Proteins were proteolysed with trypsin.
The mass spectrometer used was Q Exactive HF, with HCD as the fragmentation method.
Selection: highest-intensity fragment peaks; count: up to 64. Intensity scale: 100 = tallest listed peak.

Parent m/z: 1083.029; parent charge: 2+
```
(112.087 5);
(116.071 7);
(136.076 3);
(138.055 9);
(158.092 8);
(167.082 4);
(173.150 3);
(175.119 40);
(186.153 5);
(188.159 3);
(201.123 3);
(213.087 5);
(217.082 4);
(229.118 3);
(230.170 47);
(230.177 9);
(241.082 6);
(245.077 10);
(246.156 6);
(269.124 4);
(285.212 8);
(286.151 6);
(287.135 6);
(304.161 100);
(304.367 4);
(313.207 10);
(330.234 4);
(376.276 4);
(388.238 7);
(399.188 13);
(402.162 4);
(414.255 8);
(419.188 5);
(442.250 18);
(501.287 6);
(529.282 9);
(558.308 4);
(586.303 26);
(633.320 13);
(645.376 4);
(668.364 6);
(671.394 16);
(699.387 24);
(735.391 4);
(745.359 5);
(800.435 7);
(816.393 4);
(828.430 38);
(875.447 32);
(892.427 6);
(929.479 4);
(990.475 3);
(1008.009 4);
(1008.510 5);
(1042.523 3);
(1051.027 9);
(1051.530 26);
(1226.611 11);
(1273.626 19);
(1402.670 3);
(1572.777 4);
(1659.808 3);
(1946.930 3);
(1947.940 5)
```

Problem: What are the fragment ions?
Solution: 175.119 [y1], 304.161 [y2], 419.188 [y3], 633.320 [y5], 875.447 [y7], 990.475 [y8], 1273.626 [y11], 1402.670 [y12], 1572.777 [y14], 1659.808 [y15], 892.427 [b6], 158.092 [y1-NH3], 286.151 [y2-H2O], 287.135 [y2-NH3], 402.162 [y3-NH3], 442.250 [b2-CH4SO], 529.282 [b3-CH4SO], 586.303 [b4-CH4SO], 699.387 [b5-CH4SO], 828.430 [b6-CH4SO], 1226.611 [b10-CH4SO], 1051.027 [prec-CH4SO++], 399.188 [internal PSVD], 112.087 [Imm-R-NH3], 230.170 [whole tag]

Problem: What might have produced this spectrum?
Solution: (tmt)-M(ox)ESGIEPSVDLETLDER
Match confidence: almost certain

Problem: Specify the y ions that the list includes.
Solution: y1, y2, y3, y5, y7, y8, y11, y12, y14 and y15.